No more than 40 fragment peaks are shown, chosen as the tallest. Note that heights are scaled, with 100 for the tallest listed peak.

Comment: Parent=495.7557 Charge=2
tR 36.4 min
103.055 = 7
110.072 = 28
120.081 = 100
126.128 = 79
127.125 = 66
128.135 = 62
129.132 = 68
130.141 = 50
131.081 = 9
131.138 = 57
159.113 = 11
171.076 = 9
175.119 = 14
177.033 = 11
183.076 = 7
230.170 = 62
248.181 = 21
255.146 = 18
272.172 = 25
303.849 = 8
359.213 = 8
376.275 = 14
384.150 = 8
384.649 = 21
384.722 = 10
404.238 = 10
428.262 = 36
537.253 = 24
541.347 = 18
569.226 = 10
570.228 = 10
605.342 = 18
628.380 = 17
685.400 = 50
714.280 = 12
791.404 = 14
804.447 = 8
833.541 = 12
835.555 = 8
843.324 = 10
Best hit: ASM[Oxidation]GSIGVPR, 0.99
Modified residues: oxidation on M3 | Formula: C40H71N13O14S | Precursor error: +0.4 ppm | Explained intensity: 18% | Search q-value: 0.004 | Protein match: Small G protein signaling modulator 3 (SGSM3, Q96HU1) | Protein's organism: Homo sapiens | Stretches of unproven order: A1-M3, G7-V8
Interpreted peaks: 175.119 is y1, 272.172 is y2, 428.262 is y4, 541.347 is y5, 628.380 is y6, 685.400 is y7, 255.146 is y2-17, 131.081 is a2

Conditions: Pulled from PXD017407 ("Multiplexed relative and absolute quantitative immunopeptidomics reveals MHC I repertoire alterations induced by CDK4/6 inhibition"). Origin (species): Homo sapiens. Conditions of this sample: strain: SK-MEL-28; material: cultured cells; extract: MHC class I immunoprecipitated peptides. Prep note: protease digestion skipped. Acquired on Q Exactive HF with HCD.